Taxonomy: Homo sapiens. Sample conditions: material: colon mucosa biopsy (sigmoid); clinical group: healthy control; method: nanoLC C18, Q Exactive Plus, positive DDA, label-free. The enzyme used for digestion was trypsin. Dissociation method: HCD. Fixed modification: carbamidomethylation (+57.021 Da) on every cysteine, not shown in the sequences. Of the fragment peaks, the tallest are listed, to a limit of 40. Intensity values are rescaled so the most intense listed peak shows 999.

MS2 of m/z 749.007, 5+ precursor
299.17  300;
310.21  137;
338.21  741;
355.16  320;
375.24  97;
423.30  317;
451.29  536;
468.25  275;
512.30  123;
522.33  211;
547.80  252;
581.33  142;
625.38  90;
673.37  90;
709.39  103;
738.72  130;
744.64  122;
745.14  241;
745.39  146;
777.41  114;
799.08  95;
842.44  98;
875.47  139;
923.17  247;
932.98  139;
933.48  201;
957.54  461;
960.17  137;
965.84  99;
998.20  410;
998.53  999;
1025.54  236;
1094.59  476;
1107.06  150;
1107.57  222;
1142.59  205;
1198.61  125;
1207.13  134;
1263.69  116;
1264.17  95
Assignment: (pyro)-QLLLANLPQELLQAYGKDYIEHLHGQFLHSLR
Est. probability: 0.99
Modifications: cyclisation to pyroglutamate on the N-terminus
Intensity explained: 65%
Source protein: 11-beta-hydroxysteroid dehydrogenase type 2 (HSD11B2, P80365)
Residues: 281-312
Species: Homo sapiens
Measured neutral mass: 3739.999 Da
Order taken from the database: Q1-L3, N6-P8, Q9-L11, L12-Q13, G16-K17, Y19-L23, G25-F27, S30-R32
Fragment assignments: 299.17 int LAN, 310.21 a3, 338.21 b3, 355.16 int PQE, 375.24 y3, 423.30 a4, 451.29 b4, 468.25 int LPQE, 512.30 y4, 522.33 b5, 547.80 y9++, 581.33 int PQELL, 625.38 y5, 709.39 int PQELLQ, 842.44 y21+++, 875.47 y14++, 932.98 y15++, 933.48 y15++ isotope, 957.54 y8, 965.84 y24+++, 1025.54 y17++, 1094.59 y9, 1107.06 y18++, 1107.57 y18++ isotope, 1142.59 y19++